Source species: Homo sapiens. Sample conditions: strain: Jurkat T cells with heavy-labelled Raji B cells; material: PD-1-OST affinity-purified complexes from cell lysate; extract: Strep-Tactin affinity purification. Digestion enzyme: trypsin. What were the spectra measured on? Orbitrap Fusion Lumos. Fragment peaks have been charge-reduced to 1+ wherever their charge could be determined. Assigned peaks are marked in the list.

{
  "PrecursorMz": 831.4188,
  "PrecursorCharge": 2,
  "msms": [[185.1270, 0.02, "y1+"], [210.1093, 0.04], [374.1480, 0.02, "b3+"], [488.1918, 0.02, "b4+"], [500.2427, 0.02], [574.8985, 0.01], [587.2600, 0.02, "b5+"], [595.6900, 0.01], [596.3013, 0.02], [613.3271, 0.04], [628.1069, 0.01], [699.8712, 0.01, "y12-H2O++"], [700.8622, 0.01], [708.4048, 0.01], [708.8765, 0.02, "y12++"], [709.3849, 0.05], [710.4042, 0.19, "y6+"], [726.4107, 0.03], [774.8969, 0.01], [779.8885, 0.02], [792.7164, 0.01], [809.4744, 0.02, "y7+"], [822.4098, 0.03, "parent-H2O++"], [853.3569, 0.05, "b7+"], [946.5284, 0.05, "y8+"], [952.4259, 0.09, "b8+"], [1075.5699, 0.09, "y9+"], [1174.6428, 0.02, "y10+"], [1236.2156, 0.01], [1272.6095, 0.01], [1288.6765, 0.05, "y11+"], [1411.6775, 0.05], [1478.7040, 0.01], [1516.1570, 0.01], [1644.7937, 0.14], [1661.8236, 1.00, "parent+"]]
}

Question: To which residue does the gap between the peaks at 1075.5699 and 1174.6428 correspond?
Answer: The gap is 99.0729, which matches valine (V), residue mass 99.0684.

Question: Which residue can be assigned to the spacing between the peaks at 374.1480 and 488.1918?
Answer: The step is 114.0438; asparagine (N) has residue mass 114.0429 and matches it.

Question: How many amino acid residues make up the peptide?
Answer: Its length is 14 residues.

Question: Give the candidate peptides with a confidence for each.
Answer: NMQNVEHVPLSLDR(+10)
Confidence in the match: almost certain, 99%

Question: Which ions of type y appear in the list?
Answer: y1, y6, y7, y8, y9, y10, y11 and y12.